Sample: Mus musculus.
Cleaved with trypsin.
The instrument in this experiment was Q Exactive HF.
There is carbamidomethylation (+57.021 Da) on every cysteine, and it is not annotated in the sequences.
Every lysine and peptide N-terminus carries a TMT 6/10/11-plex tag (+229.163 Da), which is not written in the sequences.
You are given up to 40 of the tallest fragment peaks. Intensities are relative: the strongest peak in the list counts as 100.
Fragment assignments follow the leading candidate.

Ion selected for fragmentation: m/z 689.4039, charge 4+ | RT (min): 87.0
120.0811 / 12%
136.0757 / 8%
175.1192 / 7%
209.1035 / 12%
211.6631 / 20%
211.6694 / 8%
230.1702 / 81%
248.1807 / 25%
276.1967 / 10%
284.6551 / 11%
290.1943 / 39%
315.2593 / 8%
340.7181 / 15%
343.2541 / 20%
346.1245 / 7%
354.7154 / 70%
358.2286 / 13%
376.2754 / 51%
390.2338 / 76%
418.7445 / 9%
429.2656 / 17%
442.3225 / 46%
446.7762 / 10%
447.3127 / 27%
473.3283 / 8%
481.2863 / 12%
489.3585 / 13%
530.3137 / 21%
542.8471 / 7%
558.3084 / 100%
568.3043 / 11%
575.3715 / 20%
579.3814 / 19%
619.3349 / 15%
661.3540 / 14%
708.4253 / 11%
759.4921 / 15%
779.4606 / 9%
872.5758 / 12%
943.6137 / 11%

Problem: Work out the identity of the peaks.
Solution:
376.2754 → y1 +K
447.3127 → y2 +A
575.3715 → y3 +Q
759.4921 → y5 +AI
872.5758 → y6 +L
943.6137 → y7 +A
343.2541 → b1 +L
442.3225 → b2 +V
579.3814 → b3 +H
290.1943 → b3²⁺
708.4253 → b4 +E
354.7154 → b4²⁺
779.4606 → b5 +A
390.2338 → b5²⁺
446.7762 → b6²⁺ +L
619.3349 → b9²⁺ +SEE
481.2863 → b7-H2O²⁺
315.2593 → a1
209.1035 → int HA
346.1245 → int SEE
230.1702 → whole tag

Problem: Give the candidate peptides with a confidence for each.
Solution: LVHEALSEELAGPVHALAIQAK
How sure: almost certain
Could also be: none

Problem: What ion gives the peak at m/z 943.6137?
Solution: m/z 943.6137 is assigned as y7, that is, the last 7 residues (ALAIQAK), charge 1+.

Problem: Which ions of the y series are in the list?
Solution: y1, y2, y3, y5, y6 and y7.

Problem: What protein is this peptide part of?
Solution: BolA-like protein 1 (Bola1, Q9D8S9), residues 88 to 109.